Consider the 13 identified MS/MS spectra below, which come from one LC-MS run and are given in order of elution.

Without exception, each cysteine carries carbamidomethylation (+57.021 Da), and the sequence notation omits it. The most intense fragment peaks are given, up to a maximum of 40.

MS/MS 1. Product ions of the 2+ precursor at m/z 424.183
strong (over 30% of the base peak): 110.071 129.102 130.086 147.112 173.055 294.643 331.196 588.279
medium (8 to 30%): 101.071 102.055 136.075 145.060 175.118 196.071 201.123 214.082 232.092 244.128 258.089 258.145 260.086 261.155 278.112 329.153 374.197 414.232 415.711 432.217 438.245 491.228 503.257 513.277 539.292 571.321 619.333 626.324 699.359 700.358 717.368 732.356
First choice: DGSPCPSK
Reliability: 99%
Cleavages seen: 5 of 7
Peak labels: 129.102 is y1-H2O; 130.086 is y1-NH3; 145.060 is a2; 147.112 is y1; 173.055 is b2; 232.092 is a3; 258.089 is PC internal; 260.086 is b3; 294.643 is y5 2+; 329.153 is y6-H2O 2+; 331.196 is y3; 491.228 is y4; 588.279 is y5

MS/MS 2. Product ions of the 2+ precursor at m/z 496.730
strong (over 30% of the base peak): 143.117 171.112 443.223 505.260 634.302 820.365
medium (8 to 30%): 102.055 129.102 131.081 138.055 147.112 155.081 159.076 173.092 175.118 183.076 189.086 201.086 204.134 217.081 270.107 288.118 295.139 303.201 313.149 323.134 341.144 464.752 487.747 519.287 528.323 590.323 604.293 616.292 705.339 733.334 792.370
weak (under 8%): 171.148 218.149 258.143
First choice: EASAESDVGK
Reliability: 99%
Cleavages seen: 7 of 9
Peak labels: 102.055 is a1; 129.102 is y1-H2O; 147.112 is y1; 173.092 is a2; 183.076 is b2-H2O; 201.086 is b2; 204.134 is y2; 270.107 is b3-H2O; 288.118 is b3; 303.201 is y3; 341.144 is b4-H2O; 505.260 is y5; 616.292 is y6-H2O; 634.302 is y6; 705.339 is y7; 792.370 is y8

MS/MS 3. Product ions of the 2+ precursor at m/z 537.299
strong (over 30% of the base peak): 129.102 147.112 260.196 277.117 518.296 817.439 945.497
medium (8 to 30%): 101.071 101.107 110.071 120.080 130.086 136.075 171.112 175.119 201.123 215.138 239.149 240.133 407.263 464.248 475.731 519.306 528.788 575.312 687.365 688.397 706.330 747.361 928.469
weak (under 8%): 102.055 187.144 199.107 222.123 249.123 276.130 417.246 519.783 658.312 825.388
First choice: KQEIGTLER
Reliability: 90%
Also possible: KQEVTAIER (5%)
The fragments do not clearly separate these candidates.
Cleavages seen: 7 of 8
Peak labels for the leading candidate: 101.071 is Imm-Q; 101.107 is a1; 102.055 is Imm-E; 171.112 is IG internal; 175.119 is y1; 187.144 is TL-CO internal; 215.138 is TL internal; 239.149 is b2-H2O; 240.133 is b2-NH3; 417.246 is y3; 464.248 is y8-H2O 2+; 518.296 is y4; 528.788 is p-NH3 2+; 575.312 is y5; 688.397 is y6; 817.439 is y7; 928.469 is y8-NH3; 945.497 is y8

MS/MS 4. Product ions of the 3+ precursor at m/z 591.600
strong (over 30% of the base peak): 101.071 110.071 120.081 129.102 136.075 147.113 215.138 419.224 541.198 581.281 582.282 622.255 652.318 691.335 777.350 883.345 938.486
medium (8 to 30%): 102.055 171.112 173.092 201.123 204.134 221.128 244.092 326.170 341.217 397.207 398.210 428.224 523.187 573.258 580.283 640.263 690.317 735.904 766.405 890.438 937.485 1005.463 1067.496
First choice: [+43.0058]-GHTDSVQDISFDHSGK
Reliability: 99%
Cleavages seen: 9 of 15
Peak labels: 101.071 is Imm-Q; 110.071 is Imm-H; 120.081 is Imm-F; 129.102 is y1-H2O; 147.113 is y1; 204.134 is y2; 428.224 is y4; 523.187 is b5-H2O; 541.198 is b5; 622.255 is b6-H2O; 640.263 is b6; 690.317 is y6; 777.350 is y7; 883.345 is b8; 890.438 is y8; 1005.463 is y9

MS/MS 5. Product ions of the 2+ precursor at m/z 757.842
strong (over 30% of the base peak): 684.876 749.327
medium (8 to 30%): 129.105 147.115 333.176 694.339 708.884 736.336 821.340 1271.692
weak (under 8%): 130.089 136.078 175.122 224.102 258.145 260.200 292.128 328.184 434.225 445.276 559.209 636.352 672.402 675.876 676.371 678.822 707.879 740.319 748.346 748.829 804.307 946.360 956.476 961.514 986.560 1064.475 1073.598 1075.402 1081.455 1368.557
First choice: [+43.0058]-DREDYVPYTGEK
Reliability: 99%
Cleavages seen: 6 of 11
Peak labels: 258.145 is y2-H2O; 333.176 is y3; 434.225 is y4; 559.209 is b4; 678.822 is y11 2+; 694.339 is y6; 748.829 is p-H2O 2+; 749.327 is p-NH3 2+; 804.307 is b6-NH3; 821.340 is b6; 956.476 is y8; 1081.455 is b8; 1368.557 is b11

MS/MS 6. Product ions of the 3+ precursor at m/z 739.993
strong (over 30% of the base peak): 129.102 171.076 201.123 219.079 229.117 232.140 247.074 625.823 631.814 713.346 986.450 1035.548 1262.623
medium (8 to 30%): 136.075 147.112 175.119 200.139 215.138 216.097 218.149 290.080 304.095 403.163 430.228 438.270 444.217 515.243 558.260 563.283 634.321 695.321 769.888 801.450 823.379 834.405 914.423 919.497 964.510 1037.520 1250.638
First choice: DMGSCEIYPQTIQHNPN[+0.9840]GR
Reliability: 99%
Cleavages seen: 13 of 18
Peak labels: 136.075 is Imm-Y; 175.119 is y1; 215.138 is TI internal; 219.079 is a2; 232.140 is y2; 247.074 is b2; 290.080 is CE internal; 304.095 is b3; 403.163 is CEI internal; 444.217 is y4; 558.260 is y5; 631.814 is y11 2+; 695.321 is y6; 713.346 is y12 2+; 769.888 is y13 2+; 823.379 is y7; 834.405 is y14 2+; 914.423 is y15 2+; 986.450 is y17 2+; 1262.623 is y11
Apparently also in the isolation window: DISQAYYTVYKK [z=2] - 147.112 is y1; 229.117 is b2; 438.270 is y3; 515.243 is b5; 801.450 is y6; 964.510 is y7; 1035.548 is y8; 1250.638 is y10

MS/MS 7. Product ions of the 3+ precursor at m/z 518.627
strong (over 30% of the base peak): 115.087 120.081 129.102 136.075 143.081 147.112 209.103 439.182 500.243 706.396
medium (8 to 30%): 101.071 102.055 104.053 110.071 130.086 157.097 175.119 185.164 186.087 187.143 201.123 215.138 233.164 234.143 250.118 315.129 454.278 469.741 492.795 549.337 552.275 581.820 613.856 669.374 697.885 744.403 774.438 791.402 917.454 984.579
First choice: [+43.0058]-VGQEIEVRPGIVSK
Reliability: 90%
Cleavages seen: 6 of 13
Peak labels: 101.071 is Imm-Q; 102.055 is Imm-E; 115.087 is a1; 129.102 is y1-H2O; 130.086 is y1-NH3; 143.081 is b1; 147.112 is y1; 186.087 is GQ internal; 215.138 is y4-NH3 2+; 234.143 is y2; 315.129 is GQE internal; 492.795 is y9 2+; 549.337 is y10 2+; 552.275 is b5-H2O; 613.856 is y11 2+; 669.374 is y12-NH3 2+; 697.885 is y13-NH3 2+; 706.396 is y13 2+; 984.579 is y9

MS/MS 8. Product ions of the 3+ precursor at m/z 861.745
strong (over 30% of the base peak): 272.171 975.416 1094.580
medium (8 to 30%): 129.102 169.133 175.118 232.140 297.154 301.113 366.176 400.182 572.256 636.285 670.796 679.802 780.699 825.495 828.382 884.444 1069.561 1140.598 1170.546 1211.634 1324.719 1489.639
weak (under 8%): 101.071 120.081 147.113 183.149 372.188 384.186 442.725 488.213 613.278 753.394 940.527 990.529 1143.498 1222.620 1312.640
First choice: AEQDREVM[+15.9949]PAQSMPLPTELGDPR
Reliability: 90%
Cleavages seen: 9 of 22
Peak labels: 101.071 is Imm-Q; 175.118 is y1; 272.171 is y2; 297.154 is PAQ internal; 384.186 is PAQS internal; 442.725 is y8 2+; 488.213 is b8 2+; 572.256 is b10 2+; 613.278 is PTELGD internal; 636.285 is b11 2+; 670.796 is b12-H2O 2+; 679.802 is b12 2+; 828.382 is b7; 884.444 is y8; 975.416 is b8; 1094.580 is y10; 1143.498 is b10; 1312.640 is y12; 1489.639 is b13

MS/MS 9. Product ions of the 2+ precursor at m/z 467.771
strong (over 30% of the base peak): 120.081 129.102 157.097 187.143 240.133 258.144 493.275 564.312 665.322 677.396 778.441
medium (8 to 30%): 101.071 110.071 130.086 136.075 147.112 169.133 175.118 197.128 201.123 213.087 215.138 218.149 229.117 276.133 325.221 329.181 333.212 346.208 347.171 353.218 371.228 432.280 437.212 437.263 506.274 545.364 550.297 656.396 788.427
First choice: [+43.0058]-LTIAFQAK
Reliability: 99%
Cleavages seen: 7 of 7
Peak labels: 101.071 is Imm-Q; 120.081 is Imm-F; 129.102 is a1; 130.086 is y1-NH3; 147.112 is y1; 157.097 is b1; 187.143 is TI-CO internal; 197.128 is TI-H2O internal; 201.123 is y2-NH3; 215.138 is TI internal; 218.149 is y2; 240.133 is b2-H2O; 258.144 is b2; 276.133 is FQ internal; 329.181 is y3-NH3; 346.208 is y3; 347.171 is AFQ internal; 353.218 is b3-H2O; 371.228 is b3; 493.275 is y4; 564.312 is y5; 677.396 is y6; 778.441 is y7; 788.427 is b7

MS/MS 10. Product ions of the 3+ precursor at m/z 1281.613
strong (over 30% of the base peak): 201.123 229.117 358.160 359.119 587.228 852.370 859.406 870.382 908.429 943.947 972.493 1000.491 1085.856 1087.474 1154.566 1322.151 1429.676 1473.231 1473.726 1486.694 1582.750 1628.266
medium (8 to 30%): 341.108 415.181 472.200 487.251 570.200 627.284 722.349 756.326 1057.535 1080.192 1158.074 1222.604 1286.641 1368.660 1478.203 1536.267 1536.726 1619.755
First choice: DLENDPSVNSQAQETTIIASNAEEAEILHSACGLSK with an M+1 precursor
Reliability: 90%
Cleavages seen: 17 of 35
Peak labels: 201.123 is a2; 229.117 is b2; 341.108 is END-H2O internal; 358.160 is b3; 359.119 is END internal; 472.200 is b4; 570.200 is b5-NH3; 587.228 is b5; 722.349 is y7; 852.370 is b8-H2O; 859.406 is y8; 870.382 is b8; 908.429 is y17 2+; 943.947 is y18 2+; 972.493 is y9; 1000.491 is y19 2+; 1158.074 is y22 2+; 1222.604 is y23 2+; 1286.641 is y24 2+; 1322.151 is y25 2+; 1429.676 is y27 2+; 1478.203 is y28-NH3 2+; 1486.694 is y28 2+; 1536.267 is y29 2+

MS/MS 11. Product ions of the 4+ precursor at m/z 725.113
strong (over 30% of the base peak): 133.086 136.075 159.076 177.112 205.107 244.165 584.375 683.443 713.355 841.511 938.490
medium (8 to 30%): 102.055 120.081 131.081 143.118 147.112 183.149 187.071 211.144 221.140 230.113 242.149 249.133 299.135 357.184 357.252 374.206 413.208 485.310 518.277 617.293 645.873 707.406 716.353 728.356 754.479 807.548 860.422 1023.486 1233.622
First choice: TGASYYGEQTLHYIATNGESAVVQLPK
Reliability: 90%
Cleavages seen: 10 of 26
Peak labels: 102.055 is Imm-E; 131.081 is a2; 136.075 is Imm-Y; 147.112 is y1; 159.076 is b2; 230.113 is b3; 244.165 is y2; 299.135 is b4-H2O; 357.252 is y3; 485.310 is y4; 584.375 is y5; 683.443 is y6; 754.479 is y7; 841.511 is y8

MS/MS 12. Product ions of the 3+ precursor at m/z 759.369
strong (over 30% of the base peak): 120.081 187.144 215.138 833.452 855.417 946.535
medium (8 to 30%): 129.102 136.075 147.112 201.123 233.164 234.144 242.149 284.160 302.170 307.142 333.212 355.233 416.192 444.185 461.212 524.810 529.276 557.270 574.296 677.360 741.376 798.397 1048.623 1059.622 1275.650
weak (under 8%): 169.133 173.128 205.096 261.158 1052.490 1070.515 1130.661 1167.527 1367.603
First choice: TISLTDFLAEDGGTGGGSTYVSK
Reliability: 90%
Cleavages seen: 9 of 22
Peak labels: 120.081 is Imm-F; 129.102 is y1-H2O; 136.075 is Imm-Y; 147.112 is y1; 173.128 is IS-CO internal; 187.144 is a2; 201.123 is IS internal; 215.138 is b2; 233.164 is FL-CO internal; 234.144 is y2; 261.158 is FL internal; 284.160 is b3-H2O; 302.170 is b3; 333.212 is y3; 741.376 is y7; 798.397 is y8; 855.417 is y9; 1052.490 is y12-H2O; 1070.515 is y12; 1167.527 is y13-H2O; 1367.603 is y15-H2O

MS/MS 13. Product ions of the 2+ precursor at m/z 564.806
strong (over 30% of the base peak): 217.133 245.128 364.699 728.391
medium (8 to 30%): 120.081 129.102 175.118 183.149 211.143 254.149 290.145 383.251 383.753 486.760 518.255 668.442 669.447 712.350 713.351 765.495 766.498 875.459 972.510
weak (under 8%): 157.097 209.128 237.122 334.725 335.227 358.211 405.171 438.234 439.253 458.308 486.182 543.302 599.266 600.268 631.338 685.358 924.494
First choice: [+43.0058]-LPFPIIDDR
Reliability: 99%
Cleavages seen: 8 of 8
Peak labels: 120.081 is Imm-F; 129.102 is a1; 157.097 is b1; 175.118 is y1; 183.149 is PI-CO internal; 211.143 is PI internal; 217.133 is PF-CO internal; 245.128 is PF internal; 254.149 is b2; 290.145 is y2; 358.211 is FPI internal; 364.699 is y6 2+; 405.171 is y3; 438.234 is y7 2+; 439.253 is PIID internal; 486.760 is y8 2+; 518.255 is y4; 631.338 is y5; 728.391 is y6; 875.459 is y7; 972.510 is y8

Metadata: Organism(s): Homo sapiens. Conditions of this sample: material: primary fallopian tube epithelial cells. Digestion protease: trypsin. Peptide fragmentation: HCD.